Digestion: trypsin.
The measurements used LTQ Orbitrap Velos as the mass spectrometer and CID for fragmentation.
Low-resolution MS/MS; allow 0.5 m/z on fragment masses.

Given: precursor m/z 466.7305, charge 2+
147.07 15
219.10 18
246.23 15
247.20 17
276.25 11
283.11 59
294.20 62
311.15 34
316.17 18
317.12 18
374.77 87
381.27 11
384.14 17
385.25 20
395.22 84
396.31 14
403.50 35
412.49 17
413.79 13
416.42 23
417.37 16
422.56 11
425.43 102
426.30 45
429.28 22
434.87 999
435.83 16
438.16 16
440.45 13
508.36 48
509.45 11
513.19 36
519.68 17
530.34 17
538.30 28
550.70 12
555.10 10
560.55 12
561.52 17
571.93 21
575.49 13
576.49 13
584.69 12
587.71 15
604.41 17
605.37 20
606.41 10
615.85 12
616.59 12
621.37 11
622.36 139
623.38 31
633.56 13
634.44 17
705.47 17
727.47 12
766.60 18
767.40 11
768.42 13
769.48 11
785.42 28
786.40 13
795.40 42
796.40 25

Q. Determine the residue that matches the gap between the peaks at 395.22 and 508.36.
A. That is a gap of 113.14, so it matches leucine or isoleucine (L/I) (residue mass 113.08).

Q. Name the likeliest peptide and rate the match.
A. M(ox)YNLTFK
Certainty: 99%

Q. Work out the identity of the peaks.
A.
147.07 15 n/a
219.10 18 n/a
246.23 15 n/a
247.20 17 n/a
276.25 11 n/a
283.11 59 a2
294.20 62 y2
311.15 34 b2
316.17 18 n/a
317.12 18 n/a
374.77 87 n/a
381.27 11 n/a
384.14 17 n/a
385.25 20 n/a
395.22 84 y3
396.31 14 y3 M+1
403.50 35 n/a
412.49 17 n/a
413.79 13 n/a
416.42 23 n/a
417.37 16 n/a
422.56 11 n/a
425.43 102 n/a
426.30 45 n/a
429.28 22 n/a
434.87 999 n/a
435.83 16 n/a
438.16 16 n/a
440.45 13 n/a
508.36 48 y4
509.45 11 y4 M+1
513.19 36 n/a
519.68 17 n/a
530.34 17 n/a
538.30 28 b4
550.70 12 n/a
555.10 10 n/a
560.55 12 n/a
561.52 17 n/a
571.93 21 n/a
575.49 13 n/a
576.49 13 n/a
584.69 12 n/a
587.71 15 n/a
604.41 17 n/a
605.37 20 y5-NH3
606.41 10 y5-NH3 M+1
615.85 12 n/a
616.59 12 n/a
621.37 11 n/a
622.36 139 y5
623.38 31 y5 M+1
633.56 13 n/a
634.44 17 n/a
705.47 17 n/a
727.47 12 n/a
766.60 18 n/a
767.40 11 n/a
768.42 13 n/a
769.48 11 n/a
785.42 28 y6
786.40 13 n/a
795.40 42 n/a
796.40 25 n/a

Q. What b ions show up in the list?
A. b2 and b4.